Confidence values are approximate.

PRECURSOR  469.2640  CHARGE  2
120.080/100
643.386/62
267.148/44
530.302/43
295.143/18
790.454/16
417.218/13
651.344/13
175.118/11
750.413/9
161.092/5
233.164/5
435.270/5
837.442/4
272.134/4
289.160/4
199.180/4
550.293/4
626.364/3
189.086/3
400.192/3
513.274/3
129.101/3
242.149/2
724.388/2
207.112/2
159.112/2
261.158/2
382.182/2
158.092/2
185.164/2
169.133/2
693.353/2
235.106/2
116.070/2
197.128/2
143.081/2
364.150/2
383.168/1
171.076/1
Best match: FFILQNR, probability 0.99
Modified residues: none | Molecular formula: C45H68N12O10 | Theoretical neutral mass: 936.5181 Da | Matched intensity: 82% | Cleavages seen: 6 of 6 | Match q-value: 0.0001 | Organism: Homo sapiens | Precursor neutral mass: 936.513 Da
Marked peaks:
* 120.080 = immonium F
* 643.386 = y5
* 267.148 = a2
* 530.302 = y4
* 295.143 = b2
* 790.454 = y6
* 417.218 = y3
* 175.118 = y1
* 233.164 = internal-FI-28
* 272.134 = y2-17
* 289.160 = y2
* 626.364 = y5-17
* 400.192 = y3-17
* 513.274 = y4-17
* 242.149 = internal-LQ
* 261.158 = internal-FI
* 158.092 = y1-17
Probably co-isolated: TSVTDFLR [z=2] - b2 189.086, y3 435.270, y4 550.293, y5 651.344, y6 750.413, y7 837.442

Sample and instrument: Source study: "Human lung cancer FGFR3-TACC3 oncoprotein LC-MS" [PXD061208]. The analysed material came from Homo sapiens. Peptides were produced with trypsin as the protease. Measured on Orbitrap Exploris 480 (HCD).